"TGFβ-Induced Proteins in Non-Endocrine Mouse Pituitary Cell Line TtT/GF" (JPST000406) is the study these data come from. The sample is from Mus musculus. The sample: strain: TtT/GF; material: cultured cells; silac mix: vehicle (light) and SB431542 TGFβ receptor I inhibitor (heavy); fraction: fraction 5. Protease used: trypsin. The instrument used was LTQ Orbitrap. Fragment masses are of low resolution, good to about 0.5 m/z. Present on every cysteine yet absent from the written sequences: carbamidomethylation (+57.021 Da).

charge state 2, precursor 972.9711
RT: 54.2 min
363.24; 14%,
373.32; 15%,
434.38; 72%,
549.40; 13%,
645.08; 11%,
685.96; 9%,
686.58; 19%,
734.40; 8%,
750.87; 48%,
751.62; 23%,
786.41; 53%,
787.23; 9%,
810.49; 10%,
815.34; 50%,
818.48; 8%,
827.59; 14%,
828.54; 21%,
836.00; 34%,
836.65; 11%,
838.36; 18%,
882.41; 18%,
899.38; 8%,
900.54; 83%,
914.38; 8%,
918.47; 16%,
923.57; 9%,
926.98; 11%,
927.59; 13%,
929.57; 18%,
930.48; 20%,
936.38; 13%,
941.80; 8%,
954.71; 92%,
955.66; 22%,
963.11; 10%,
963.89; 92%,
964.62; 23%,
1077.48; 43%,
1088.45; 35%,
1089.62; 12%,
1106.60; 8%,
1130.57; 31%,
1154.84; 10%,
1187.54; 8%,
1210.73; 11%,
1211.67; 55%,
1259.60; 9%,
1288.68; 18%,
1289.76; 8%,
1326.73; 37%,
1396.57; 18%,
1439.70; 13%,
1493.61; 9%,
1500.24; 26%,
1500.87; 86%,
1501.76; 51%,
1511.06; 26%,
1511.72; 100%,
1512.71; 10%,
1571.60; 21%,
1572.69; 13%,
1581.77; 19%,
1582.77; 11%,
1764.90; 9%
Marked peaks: 434.38 = y4, 549.40 = y5, 686.58 = y6, 734.40 = b6, 815.34 = y7, 818.48 = y14-H2O²⁺, 827.59 = y14²⁺, 930.48 = y8, 963.89 = precursor-H2O²⁺, 1077.48 = y9, 1130.57 = b9, 1211.67 = y10, 1259.60 = b10, 1326.73 = y11, 1396.57 = b11, 1439.70 = y12, 1493.61 = b12-H2O, 1511.72 = b12, 1512.71 = b12 iso1, 1764.90 = b15
Interpretation: MCTLIDK[Label:13C(6)]FDEHDGPVR[Label:13C(6)] (firm)
Calculated mass: 1943.9272 Da
Share of listed intensity explained: 39%
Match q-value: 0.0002
Protein: Coatomer subunit alpha (Copa, Q8CIE6)
Location: 40-55
Taxon: Mus musculus
Residues whose order the peaks leave open: M1-C2, T3-L4, G13-V15